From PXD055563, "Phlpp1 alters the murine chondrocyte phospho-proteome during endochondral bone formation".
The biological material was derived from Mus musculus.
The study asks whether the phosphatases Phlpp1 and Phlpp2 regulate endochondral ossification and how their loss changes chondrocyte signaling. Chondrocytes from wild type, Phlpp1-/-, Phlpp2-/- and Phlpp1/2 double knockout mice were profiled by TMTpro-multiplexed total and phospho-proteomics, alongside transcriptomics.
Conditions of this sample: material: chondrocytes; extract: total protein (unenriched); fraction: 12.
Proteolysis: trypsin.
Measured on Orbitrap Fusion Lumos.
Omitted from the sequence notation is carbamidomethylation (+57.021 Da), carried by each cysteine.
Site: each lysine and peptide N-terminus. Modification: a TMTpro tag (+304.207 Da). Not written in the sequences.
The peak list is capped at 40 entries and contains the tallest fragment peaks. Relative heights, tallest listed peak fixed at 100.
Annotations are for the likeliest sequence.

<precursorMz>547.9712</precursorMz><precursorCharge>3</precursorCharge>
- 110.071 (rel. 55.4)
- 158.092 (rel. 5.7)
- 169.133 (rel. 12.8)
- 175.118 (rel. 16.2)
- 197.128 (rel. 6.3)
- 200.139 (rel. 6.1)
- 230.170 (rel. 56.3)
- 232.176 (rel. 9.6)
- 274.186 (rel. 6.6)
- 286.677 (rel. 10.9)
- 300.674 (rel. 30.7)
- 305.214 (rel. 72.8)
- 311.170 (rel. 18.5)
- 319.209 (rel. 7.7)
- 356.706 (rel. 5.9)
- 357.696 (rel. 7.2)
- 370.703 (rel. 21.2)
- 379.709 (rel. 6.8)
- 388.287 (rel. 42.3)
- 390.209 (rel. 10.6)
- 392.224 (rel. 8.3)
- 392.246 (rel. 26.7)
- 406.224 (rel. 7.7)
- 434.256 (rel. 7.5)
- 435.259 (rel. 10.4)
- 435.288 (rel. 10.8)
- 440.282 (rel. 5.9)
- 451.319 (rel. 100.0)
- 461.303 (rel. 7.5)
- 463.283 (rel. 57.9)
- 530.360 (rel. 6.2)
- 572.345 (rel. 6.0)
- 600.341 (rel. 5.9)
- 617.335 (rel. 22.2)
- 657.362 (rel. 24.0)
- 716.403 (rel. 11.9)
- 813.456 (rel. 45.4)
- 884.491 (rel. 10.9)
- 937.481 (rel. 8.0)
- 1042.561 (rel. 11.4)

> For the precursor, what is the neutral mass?
First m/z − 1.00728, then × 3: 1640.892 Da.

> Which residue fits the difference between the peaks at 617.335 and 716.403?
Gap of 99.068 observed, consistent with residue mass 99.068 for valine (V).

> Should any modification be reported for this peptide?
Nope.

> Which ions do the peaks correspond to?
ion	m/z
whole tag	305.214
b2	463.283
H immonium	110.071
y8	813.456
b3^2	300.674
b1	392.246
b4	657.362
y6	617.335
b5-H2O^2	370.703
internal PVN	311.170
y1	175.118
internal PV-CO	169.133
y7	716.403
y11	1042.561
y9	884.491
a2	435.288
y4	390.209
b6-H2O^2	406.224
b5^2	379.709
internal PV	197.128
a3	572.345
b3	600.341
y1-NH3	158.092

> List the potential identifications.
SAHGTAPVNIAGSR
Estimated probability: 0.99
Not ruled out: none

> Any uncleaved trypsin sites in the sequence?
Missed sites: 0.

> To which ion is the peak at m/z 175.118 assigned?
The identity of the m/z 175.118 peak is y1: the last residue (R), charge 1+.